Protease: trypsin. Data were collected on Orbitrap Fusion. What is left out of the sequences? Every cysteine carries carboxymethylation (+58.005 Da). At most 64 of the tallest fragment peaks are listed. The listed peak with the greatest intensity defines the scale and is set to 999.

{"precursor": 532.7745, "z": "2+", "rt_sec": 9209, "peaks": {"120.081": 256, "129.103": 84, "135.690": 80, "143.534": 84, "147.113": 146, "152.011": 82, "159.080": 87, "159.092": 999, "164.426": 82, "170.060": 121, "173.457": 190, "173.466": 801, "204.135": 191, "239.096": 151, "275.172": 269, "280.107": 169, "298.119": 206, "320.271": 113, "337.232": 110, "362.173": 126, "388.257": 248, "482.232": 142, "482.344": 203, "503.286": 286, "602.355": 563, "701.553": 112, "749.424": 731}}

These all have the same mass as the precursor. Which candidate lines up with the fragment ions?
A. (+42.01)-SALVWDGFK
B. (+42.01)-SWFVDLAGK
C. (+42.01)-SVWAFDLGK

Best fit: B
Match counts for b and y ions: 1 for A, 7 for B and 2 for C.

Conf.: 99%
Explained peaks:
immonium F: 120.081
y1-H2O+: 129.103
y1+: 147.113
immonium W: 159.092
y2+: 204.135
y3+: 275.172
b2-H2O+: 298.119
internal FVD: 362.173
y4+: 388.257
y5+: 503.286
y6+: 602.355
y7+: 749.424